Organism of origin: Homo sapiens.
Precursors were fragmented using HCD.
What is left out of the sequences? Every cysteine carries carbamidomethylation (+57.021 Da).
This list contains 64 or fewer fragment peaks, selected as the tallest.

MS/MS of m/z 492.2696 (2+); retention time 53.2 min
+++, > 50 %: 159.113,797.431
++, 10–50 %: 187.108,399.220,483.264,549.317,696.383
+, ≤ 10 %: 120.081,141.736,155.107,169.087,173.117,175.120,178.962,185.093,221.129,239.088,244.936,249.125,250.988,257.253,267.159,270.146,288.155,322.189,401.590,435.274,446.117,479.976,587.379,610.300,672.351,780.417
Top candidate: SVTFNLFR (confidence 0.99)
PTMs: none; Chemical formula: C46H70N12O12; Bonds covered: 6 of 7
Assigned peaks: y6 = 797.431 | a2 = 159.113 | b2 = 187.108 | y4 = 549.317 | y5 = 696.383 | p-H2O^2 = 483.264 | y6^2 = 399.220 | TF-CO internal = 221.129 | y2 = 322.189 | b3 = 288.155 | TF internal = 249.125 | y1 = 175.120 | y3 = 435.274 | y6-NH3 = 780.417 | Imm-F = 120.081 | b3-H2O = 270.146